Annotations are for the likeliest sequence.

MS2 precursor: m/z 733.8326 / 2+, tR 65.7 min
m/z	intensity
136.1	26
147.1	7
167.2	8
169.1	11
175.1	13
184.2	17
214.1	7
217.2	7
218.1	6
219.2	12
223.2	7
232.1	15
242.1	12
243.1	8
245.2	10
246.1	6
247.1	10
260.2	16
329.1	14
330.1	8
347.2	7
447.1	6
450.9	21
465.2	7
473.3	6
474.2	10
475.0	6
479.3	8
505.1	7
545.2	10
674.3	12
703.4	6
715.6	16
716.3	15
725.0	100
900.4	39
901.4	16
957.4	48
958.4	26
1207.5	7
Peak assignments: 175.1 is y1 +R; 545.2 is y4 +QLE; 674.3 is y5 +E; 900.4 is y7 +PE; 450.9 is y7++; 957.4 is y8 +G; 479.3 is y8++; 1207.5 is y10 +SY; 260.2 is b2 +QM; 347.2 is b3 +S; 242.1 is b2-H2O; 329.1 is b3-H2O; 232.1 is a2; 725.0 is p-H2O++; 136.1 is immonium Y; 901.4 is y7 13C; 958.4 is y8 13C
Best hit: QMSYGPEEQLER, confident, 99%
Calculated mass: 1465.6507 Da
Precursor error: -0.1 ppm
Intensity explained: 66%
Cleavages seen: 7 of 11
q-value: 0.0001
Source protein: Patatin-like phospholipase domain-containing protein 7 (Pnpla7, A2AJ88)
Species: Mus musculus
Residues the ladder does not order: Q1-M2, P6-E7, Q9-E11

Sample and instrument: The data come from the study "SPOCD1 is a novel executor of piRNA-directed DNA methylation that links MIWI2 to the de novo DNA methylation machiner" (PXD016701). Sample source (organism): Mus musculus. Experimental condition: material: foetal testis; time: embryonic day 16.5; genotype: wild type; treatment: benzonase; extract: anti-HA immunoprecipitation. Cleavage enzyme: trypsin. Fragmentation by HCD; spectra measured on Orbitrap Fusion Lumos. The fragment scans are low resolution (about ±0.5 m/z).